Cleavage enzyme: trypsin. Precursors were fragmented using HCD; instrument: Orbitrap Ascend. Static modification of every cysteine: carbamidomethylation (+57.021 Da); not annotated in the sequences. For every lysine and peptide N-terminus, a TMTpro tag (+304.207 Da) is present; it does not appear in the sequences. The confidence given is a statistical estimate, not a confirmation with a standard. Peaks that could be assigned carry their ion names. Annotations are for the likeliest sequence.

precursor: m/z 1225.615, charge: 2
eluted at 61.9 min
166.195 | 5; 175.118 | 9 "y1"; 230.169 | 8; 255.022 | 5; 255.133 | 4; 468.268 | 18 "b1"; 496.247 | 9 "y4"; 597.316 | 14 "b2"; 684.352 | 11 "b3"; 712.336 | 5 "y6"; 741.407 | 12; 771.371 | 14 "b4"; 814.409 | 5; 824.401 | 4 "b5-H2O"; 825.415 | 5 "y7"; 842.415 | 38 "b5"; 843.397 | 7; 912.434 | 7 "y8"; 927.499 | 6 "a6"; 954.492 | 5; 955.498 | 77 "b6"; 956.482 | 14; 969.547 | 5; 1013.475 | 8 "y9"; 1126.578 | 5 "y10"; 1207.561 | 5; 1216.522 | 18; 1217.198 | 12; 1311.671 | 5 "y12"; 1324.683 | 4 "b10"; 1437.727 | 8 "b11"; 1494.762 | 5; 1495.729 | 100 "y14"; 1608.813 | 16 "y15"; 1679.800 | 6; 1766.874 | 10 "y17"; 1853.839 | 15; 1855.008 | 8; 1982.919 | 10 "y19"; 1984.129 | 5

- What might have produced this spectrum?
  #1 YESSALPSGQLTSLSEYASR (0.99)

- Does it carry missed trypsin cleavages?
  Missed sites: 0.

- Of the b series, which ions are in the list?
  b1, b2, b3, b4, b5, b6, b10 and b11.

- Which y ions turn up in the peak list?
  y1, y4, y6, y7, y8, y9, y10, y12, y14, y15, y17 and y19.